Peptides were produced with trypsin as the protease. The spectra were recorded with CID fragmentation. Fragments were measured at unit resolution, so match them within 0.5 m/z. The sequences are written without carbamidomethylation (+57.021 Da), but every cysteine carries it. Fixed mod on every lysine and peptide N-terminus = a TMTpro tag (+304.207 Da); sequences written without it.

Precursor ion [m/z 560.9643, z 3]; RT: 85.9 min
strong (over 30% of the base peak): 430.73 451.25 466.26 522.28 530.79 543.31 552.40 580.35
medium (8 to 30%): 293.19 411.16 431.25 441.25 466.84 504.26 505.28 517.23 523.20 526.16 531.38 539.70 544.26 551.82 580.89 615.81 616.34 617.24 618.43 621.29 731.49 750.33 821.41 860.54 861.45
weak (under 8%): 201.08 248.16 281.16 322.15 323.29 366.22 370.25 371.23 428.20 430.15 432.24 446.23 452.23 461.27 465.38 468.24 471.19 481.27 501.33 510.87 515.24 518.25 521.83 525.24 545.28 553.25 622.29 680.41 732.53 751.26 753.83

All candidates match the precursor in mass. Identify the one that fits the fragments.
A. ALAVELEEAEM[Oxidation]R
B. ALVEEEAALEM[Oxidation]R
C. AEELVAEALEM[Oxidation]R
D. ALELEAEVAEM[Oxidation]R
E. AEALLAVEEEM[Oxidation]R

Option D.

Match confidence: 99%
Interpreted peaks:
  322.15 y2 +M[Oxidation]R
  451.25 y3 +E
  522.28 y4 +A
  621.29 y5 +V
  750.33 y6 +E
  821.41 y7 +A
  411.16 y7++
  618.43 b3 +ALE
  731.49 b4 +L
  860.54 b5 +E
  466.26 b6++ +A
  530.79 b7++ +E
  580.35 b8++ +V
  615.81 b9++ +A
  680.41 b10++ +E
  504.26 y4-H2O
  521.83 b7-H2O++
  452.23 y3 13C
  523.20 y4 13C
  622.29 y5 13C
  751.26 y6 13C
  861.45 b5 13C